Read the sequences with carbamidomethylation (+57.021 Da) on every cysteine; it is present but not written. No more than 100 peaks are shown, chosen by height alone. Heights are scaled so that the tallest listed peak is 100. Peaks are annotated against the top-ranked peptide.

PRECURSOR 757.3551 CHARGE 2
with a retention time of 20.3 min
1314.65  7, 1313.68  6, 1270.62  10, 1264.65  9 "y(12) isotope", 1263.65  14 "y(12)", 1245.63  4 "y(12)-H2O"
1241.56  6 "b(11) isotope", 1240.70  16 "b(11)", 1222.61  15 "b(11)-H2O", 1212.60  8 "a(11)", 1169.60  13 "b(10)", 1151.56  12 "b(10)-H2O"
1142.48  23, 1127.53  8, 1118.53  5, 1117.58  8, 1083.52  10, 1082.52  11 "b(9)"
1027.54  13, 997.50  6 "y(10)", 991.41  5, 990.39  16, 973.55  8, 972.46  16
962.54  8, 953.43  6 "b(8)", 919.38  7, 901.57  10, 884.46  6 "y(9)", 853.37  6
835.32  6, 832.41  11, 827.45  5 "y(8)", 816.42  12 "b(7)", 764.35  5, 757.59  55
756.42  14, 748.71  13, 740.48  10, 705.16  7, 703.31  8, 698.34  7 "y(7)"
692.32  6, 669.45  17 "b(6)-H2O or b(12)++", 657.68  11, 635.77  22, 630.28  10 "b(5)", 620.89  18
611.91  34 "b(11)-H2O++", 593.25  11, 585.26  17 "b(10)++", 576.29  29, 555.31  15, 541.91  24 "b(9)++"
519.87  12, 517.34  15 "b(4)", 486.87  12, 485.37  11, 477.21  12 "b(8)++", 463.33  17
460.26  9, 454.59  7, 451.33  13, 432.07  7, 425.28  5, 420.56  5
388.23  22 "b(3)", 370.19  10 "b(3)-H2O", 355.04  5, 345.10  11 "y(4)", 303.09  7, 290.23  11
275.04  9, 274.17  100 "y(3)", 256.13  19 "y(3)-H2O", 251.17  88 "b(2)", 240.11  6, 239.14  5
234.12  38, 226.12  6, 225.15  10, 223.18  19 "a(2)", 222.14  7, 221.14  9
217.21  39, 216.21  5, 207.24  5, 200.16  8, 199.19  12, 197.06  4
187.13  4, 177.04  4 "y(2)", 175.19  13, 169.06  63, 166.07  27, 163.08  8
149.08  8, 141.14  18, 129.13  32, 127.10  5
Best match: IHHELGEHESAPAS
Match confidence: 99%
Modifications: none
Calculated monoisotopic mass: 1512.6957 Da
Mass error: -0.0 ppm
Intensity explained: 39%
Residues the ladder does not order: I1-H2, A13-S14

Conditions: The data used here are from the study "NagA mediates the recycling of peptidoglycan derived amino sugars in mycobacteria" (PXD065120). Material from Mycolicibacterium smegmatis was analysed. Experimental condition: material: whole cells; medium: Middlebrook 7H9; time: mid-exponential phase (OD600 0.8); genotype: nagA deletion mutant. The protein sample was treated with trypsin for digestion. Instrument = Orbitrap Fusion. The fragment scans are low resolution (about ±0.5 m/z).